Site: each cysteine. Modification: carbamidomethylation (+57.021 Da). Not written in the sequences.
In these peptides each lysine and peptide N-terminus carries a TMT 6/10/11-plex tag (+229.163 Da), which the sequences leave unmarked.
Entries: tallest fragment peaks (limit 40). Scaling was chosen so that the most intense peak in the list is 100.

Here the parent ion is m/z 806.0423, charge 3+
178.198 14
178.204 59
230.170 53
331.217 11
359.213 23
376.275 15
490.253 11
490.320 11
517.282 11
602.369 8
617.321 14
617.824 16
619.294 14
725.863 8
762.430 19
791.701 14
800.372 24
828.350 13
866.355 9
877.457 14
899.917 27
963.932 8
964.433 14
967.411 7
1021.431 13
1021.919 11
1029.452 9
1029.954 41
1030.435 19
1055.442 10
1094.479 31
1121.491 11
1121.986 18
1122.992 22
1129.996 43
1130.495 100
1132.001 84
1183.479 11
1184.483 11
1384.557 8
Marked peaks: 376.28 y1 | 490.32 y2 | 762.43 y6 | 877.46 y7 | 517.28 y8^2 | 617.32 y10^2 | 963.93 y16^2 | 1029.45 y17^2 | 359.21 b1 | 490.25 b2 | 619.29 b3 | 866.36 b5 | 967.41 b6 | 1183.48 b8 | 331.22 a1 | 800.37 p-NH3^3 | 230.17 intact tag | 617.82 y10^2 M+1 | 964.43 y16^2 M+1 | 1184.48 b8 M+1
Peptide candidates:
  EMESCTSEAERDGSGANK (very high)
Formula: C89[13C]8H160N26[15N]2O39S2
Precursor mass error: +0.1 ppm
Explained intensity: 36%
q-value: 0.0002
Species: Mus musculus
Precursor neutral mass: 2415.105 Da
Order taken from the database: S4-C5, S7-E8, A9-E10, G13-A16

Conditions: Sample from Mus musculus. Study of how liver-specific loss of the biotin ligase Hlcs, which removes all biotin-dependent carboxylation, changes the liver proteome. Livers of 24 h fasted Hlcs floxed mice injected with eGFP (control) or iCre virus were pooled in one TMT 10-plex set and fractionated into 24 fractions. Sample details: run type: fraction series; material: liver; genotype: Hlcs floxed; time: 24 h fasted; tmt mix: eGFP-injected control and iCre-injected Hlcs liver knockout; fraction: 6. Proteins were subjected to digestion with trypsin. Precursors were fragmented using HCD; instrument: Orbitrap Fusion Lumos.